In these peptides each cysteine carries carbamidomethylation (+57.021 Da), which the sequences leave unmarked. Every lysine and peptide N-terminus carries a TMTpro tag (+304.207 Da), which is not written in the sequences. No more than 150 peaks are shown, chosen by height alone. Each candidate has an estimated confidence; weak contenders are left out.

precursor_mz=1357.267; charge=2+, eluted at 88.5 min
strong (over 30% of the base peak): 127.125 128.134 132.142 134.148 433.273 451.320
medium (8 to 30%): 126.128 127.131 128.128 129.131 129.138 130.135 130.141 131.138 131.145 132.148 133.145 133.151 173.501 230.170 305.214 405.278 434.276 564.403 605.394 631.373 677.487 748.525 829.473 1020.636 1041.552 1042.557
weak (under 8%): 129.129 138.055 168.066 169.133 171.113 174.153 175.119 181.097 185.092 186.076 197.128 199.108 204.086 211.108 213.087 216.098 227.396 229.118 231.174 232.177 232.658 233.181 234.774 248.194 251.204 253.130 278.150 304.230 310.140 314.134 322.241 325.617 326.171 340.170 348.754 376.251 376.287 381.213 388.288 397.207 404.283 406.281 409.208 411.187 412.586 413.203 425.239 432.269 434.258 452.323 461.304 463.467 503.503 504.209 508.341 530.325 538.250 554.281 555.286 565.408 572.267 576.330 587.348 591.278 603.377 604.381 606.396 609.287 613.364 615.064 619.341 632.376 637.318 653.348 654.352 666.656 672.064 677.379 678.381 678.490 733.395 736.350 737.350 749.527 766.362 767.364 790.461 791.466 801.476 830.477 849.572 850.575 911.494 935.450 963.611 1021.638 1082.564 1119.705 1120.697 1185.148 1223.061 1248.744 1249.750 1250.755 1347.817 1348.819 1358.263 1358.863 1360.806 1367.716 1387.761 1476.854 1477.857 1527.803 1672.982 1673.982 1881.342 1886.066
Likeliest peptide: QPTPTPDPVEVEVGNTALLK
Chance of being right: 99%
Also possible: none close
Molecular formula: C109[13C]14H203N25[15N]4O38
Theoretical neutral mass: 2712.5195 Da
Share of listed intensity explained: 82%
Backbone bonds with an ion: 16 of 19
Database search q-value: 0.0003
From protein: Cell surface glycoprotein MUC18 (Mcam, Q9EPF2)
Taxon: Rattus norvegicus
Observed mass: 2712.519 Da
Order not shown by the fragments: P4-T5, P6-D7, P8-V9
Ion assignments:
126.13 → reporter
127.13 → reporter
127.13 → reporter
128.13 → reporter
128.13 → reporter
129.13 → reporter
129.13 → reporter
129.14 → reporter
130.14 → reporter
130.14 → reporter
131.14 → reporter
131.15 → reporter
132.14 → reporter
132.15 → reporter
133.15 → reporter
133.15 → reporter
134.15 → reporter
169.13 → int PV-CO
171.11 → int PT-CO
181.10 → int PT-H2O
185.09 → int PD-CO
197.13 → int PV
199.11 → int PT
211.11 → int VE-H2O
213.09 → int PD
216.10 → int NT
229.12 → int VE
305.21 → whole tag
310.14 → int PDP
314.13 → int TPD
326.17 → int PVE
397.21 → int PTPT
405.28 → a1
406.28 → a1 isotope
409.21 → int PDPV
411.19 → int PTPD
425.24 → int PVEV
433.27 → b1
434.28 → b1 isotope
451.32 → y1
452.32 → y1 isotope
530.33 → b2
538.25 → int PDPVE
554.28 → int PVEVE
555.29 → int PVEVE isotope
564.40 → y2
565.41 → y2 isotope
603.38 → a3
604.38 → a3 isotope
609.29 → int PTPTPD
613.36 → b3-H2O
631.37 → b3
632.38 → b3 isotope
637.32 → int PDPVEV
653.35 → int PVEVEV
677.49 → y3
678.49 → y3 isotope
748.53 → y4
749.53 → y4 isotope
801.48 → a5
829.47 → b5
830.48 → b5 isotope
849.57 → y5
850.58 → y5 isotope
963.61 → y6
1020.64 → y7
1021.64 → y7 isotope
1041.55 → b7
1042.56 → b7 isotope
1119.71 → y8
1248.74 → y9
1249.75 → y9 isotope
1250.76 → y9 2nd isotope
1347.82 → y10
1348.82 → y10 isotope
1476.85 → y11
1477.86 → y11 isotope
1672.98 → y13

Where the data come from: In terms of species, the sample is from Rattus norvegicus. The sample: material: whole brain. Protease used: trypsin. The measurements used Orbitrap Fusion as the mass spectrometer and HCD for fragmentation.